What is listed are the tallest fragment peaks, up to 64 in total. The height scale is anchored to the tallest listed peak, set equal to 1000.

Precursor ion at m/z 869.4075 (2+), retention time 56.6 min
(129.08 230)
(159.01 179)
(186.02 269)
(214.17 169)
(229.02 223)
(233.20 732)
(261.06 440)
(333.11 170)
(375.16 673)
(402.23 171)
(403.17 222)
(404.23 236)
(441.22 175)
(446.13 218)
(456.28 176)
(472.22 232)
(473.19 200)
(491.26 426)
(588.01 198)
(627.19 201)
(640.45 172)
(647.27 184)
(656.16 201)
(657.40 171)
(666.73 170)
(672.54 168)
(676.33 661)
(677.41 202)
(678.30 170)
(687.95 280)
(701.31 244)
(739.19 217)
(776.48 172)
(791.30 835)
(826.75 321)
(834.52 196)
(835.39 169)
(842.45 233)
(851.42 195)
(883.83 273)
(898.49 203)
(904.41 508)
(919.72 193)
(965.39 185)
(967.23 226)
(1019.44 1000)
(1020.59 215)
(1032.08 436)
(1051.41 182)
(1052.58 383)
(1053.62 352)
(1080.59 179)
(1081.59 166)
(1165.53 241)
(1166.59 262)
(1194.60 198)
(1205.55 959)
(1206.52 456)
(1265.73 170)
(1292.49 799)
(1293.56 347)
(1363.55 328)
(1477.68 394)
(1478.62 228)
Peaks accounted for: {"404.23": "y3+ +QEK", "491.26": "y4+ +S", "676.33": "y6+ +GQ", "791.30": "y7+ +D", "904.41": "y8+ +I", "1019.44": "y9+ +D", "1205.55": "y10+ +W", "1292.49": "y11+ +S", "647.27": "y11++", "1363.55": "y12+ +A", "1477.68": "y13+ +N", "261.06": "b2+ +IF", "375.16": "b3+ +N", "446.13": "b4+ +A", "129.08": "y1-H2O+", "701.31": "b6-H2O+", "233.20": "a2+", "159.01": "immonium W", "677.41": "y6+ iso1", "1020.59": "y9+ iso1", "1206.52": "y10+ iso1", "1293.56": "y11+ iso1", "1478.62": "y13+ iso1"}
Plausible peptides:
1. IFNASWDIDGQSQEK (confidence 99%)
Theoretical neutral mass: 1736.8006 Da
Error: -0.1 ppm
Matched intensity: 54%
Observed mass: 1736.800 Da
Order taken from the database: I1-F2, G10-Q11, Q13-K15

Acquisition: Digest: trypsin. Fragmentation was carried out by HCD, with Orbitrap Fusion as the instrument. Fragments were measured at unit resolution, so match them within 0.5 m/z.